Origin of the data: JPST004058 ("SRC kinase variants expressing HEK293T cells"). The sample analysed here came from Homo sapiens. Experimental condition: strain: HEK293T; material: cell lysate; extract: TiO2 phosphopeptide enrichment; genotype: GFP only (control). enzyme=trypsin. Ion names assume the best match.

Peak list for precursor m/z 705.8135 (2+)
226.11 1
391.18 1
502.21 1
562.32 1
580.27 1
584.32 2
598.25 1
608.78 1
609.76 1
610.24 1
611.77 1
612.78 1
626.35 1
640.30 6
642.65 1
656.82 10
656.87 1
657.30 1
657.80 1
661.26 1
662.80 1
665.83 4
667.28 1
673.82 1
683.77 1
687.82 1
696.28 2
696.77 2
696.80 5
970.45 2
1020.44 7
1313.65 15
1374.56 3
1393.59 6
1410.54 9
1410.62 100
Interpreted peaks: 1020.44 is y8, 611.77 is y10^2, 391.18 is b4, 502.21 is y8-17^2, 970.45 is b9-98, 609.76 is b11-18^2, 610.24 is b11-17^2, 656.82 is precursor-98^2, 696.80 is precursor-18^2, 1410.62 is precursor
Hits:
* STTTPPRC(cam)S(ph)PAR | 0.90
Precursor error: +0.1 ppm | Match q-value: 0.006 | From protein: Helicase SRCAP (SRCAP, Q6ZRS2) | Position in protein: 2422-2433 | Taxon: Homo sapiens